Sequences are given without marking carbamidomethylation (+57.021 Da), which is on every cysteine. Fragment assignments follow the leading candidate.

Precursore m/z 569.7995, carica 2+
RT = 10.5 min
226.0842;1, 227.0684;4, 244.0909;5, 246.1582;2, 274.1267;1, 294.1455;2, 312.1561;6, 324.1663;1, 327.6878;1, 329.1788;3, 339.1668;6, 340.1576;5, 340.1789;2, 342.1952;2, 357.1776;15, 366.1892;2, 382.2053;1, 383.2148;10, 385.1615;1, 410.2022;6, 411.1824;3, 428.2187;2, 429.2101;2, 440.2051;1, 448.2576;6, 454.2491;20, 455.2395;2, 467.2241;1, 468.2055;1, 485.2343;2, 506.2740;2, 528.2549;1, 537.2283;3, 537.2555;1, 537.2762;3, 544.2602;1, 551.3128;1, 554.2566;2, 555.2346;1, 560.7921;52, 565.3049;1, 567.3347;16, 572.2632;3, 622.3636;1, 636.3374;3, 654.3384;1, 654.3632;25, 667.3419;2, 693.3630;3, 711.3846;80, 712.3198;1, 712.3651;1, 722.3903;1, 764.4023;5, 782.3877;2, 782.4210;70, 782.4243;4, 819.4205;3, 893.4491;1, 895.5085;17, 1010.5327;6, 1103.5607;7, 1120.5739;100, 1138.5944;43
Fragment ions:
246.1582 y2 +AR
383.2148 y3 +H
454.2491 y4 +A
567.3347 y5 +I
654.3632 y6 +S
327.6878 y6 2+
711.3846 y7 +G
782.4243 y8 +A
895.5085 y9 +I
448.2576 y9 2+
1010.5327 y10 +D
244.0909 b2 +QD
357.1776 b3 +I
428.2187 b4 +A
485.2343 b5 +G
572.2632 b6 +S
893.4491 b9 +IAH
366.1892 y3-NH3
764.4023 y8-H2O
226.0842 b2-H2O
227.0684 b2-NH3
339.1668 b3-H2O
410.2022 b4-H2O
411.1824 b4-NH3
467.2241 b5-H2O
468.2055 b5-NH3
554.2566 b6-H2O
555.2346 b6-NH3
667.3419 b7-H2O
329.1788 a3
560.7921 parent-H2O 2+
1138.5944 parent
Top hit: QDIAGSIAHAR - 0.99
PTMs: none
Chemical formula: C47H79N17O16
Calculated mass: 1137.5891 Da
Error: -4.1 ppm
Matched intensity: 60%
Cleavages seen: 9 of 10
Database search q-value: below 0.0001
Source protein: Argininosuccinate lyase (argH, B2UQD9)
Protein positions: 33-43
Organism: Akkermansia muciniphila
Measured neutral mass: 1137.584 Da

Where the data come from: This one is from Akkermansia muciniphila ATCC BAA-835. Sample details: strain: ATCC BAA-835; treatment: monoculture; medium: BHI base medium; material: cell pellet; time: 24 h. Proteins were subjected to digestion with trypsin. The measurements were made on timsTOF Pro.